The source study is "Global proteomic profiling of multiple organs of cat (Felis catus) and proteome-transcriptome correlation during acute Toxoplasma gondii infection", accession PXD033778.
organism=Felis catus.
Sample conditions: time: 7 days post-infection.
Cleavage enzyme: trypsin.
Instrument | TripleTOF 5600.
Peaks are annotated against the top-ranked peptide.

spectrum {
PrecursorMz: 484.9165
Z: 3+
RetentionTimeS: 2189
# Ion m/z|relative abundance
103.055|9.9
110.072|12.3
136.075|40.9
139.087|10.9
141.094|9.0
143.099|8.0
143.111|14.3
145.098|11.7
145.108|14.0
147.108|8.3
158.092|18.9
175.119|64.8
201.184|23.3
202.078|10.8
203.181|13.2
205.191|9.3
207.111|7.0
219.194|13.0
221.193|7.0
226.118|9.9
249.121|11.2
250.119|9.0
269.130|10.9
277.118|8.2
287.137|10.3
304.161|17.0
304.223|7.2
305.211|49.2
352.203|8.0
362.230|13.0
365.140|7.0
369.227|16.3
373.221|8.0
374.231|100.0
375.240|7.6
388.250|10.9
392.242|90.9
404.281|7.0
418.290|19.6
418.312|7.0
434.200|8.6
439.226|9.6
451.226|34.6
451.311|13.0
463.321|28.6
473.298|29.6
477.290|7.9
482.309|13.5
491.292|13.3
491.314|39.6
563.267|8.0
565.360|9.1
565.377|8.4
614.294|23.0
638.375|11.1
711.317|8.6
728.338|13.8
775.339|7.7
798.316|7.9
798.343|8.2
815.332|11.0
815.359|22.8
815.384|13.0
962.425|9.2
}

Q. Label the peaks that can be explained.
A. 175.119 = y1 +R, 304.161 = y2 +E, 451.226 = y3 +F, 226.118 = y3++, 614.294 = y4 +Y, 728.338 = y5 +N, 815.359 = y6 +S, 962.425 = y7 +F, 392.242 = b1 +[iTRAQ8plex]-S, 491.314 = b2 +V, 638.375 = b3 +F, 158.092 = y1-NH3, 287.137 = y2-NH3, 434.200 = y3-NH3, 711.317 = y5-NH3, 798.343 = y6-NH3, 473.298 = b2-H2O, 463.321 = a2, 249.121 = int FE-CO, 277.118 = int FE, 136.075 = imm. Y, 305.211 = tag ion

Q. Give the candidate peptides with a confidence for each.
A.
- [iTRAQ8plex]-SVFSNYFER (almost certain, 99%)

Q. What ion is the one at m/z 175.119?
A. m/z 175.119 is assigned as y1, that is, the last residue (R), charge 1+.